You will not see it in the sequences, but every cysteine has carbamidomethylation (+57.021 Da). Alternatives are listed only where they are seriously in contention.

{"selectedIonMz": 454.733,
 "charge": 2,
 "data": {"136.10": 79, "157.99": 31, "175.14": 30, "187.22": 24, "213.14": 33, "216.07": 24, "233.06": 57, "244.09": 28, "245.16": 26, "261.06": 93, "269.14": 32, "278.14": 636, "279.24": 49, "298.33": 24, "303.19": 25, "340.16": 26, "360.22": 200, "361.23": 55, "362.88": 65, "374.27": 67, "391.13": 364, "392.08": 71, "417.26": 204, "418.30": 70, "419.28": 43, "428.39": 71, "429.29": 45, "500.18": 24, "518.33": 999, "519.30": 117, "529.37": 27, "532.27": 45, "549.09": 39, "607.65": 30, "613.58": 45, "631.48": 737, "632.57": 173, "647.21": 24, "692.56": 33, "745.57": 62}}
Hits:
1. YNIASGGAR | firm
PTMs: none
Molecular formula: C38H61N13O13
Explained intensity: 76%
Backbone bonds with an ion: 6 of 8
Source protein: Penicillin-binding protein 1A/1B (ponA, P39793)
Species: Bacillus subtilis
Residues the ladder does not order: A4-S5, G7-A8
Fragment matches:
* 175.14 = y1 +R
* 303.19 = y3 +GA
* 360.22 = y4 +G
* 518.33 = y6 +AS
* 631.48 = y7 +I
* 745.57 = y8 +N
* 278.14 = b2 +YN
* 391.13 = b3 +I
* 261.06 = b2-NH3
* 374.27 = b3-NH3
* 532.27 = b5-NH3
* 361.23 = y4 iso1
* 392.08 = b3 iso1
* 519.30 = y6 iso1
* 632.57 = y7 iso1

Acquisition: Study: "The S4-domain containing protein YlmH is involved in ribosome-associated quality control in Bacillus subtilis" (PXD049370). Biological source: Bacillus subtilis subsp. subtilis str. 168. Experimental condition: strain: 168; material: cells; medium: LB; extract: anti-FLAG affinity pull-down, in-gel tryptic digest. For digestion, trypsin was used. Measurements were performed with Q Exactive Plus as the instrument. Low-resolution MS/MS; allow 0.5 m/z on fragment masses.